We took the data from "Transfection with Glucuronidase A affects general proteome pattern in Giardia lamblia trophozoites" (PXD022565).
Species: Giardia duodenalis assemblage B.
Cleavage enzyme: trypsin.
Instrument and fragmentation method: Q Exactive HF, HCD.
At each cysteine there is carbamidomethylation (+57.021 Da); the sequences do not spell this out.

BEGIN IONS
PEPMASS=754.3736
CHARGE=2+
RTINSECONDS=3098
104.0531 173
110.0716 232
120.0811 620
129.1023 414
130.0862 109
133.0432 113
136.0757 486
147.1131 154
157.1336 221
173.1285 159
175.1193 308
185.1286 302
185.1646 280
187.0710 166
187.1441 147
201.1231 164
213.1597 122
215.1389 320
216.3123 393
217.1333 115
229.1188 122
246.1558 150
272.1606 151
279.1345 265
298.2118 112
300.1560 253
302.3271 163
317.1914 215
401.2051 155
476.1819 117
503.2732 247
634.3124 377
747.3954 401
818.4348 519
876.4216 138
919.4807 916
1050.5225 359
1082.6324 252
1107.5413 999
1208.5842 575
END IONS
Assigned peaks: y1 +R at 175.1193; y2 +A at 246.1558; y3 +A at 317.1914; y4 +W at 503.2732; y5 +M at 634.3124; y6 +L at 747.3954; y7 +A at 818.4348; y8 +T at 919.4807; y9 +M at 1050.5225; y10 +G at 1107.5413; y11 +T at 1208.5842; b2 +AD at 187.0710; b3 +I at 300.1560; b4 +T at 401.2051; a3 at 272.1606; internal AL-CO at 157.1336; internal AL at 185.1286; internal IT-CO at 187.1441; internal DI-CO at 201.1231; internal IT at 215.1389; internal DI at 229.1188; imm. M at 104.0531
Assignment: ADITGMTALMWAAR, probability 0.99
Monoisotopic mass: 1506.7323 Da
Matched intensity: 63%
Order not fixed by the main ion series: A1-D2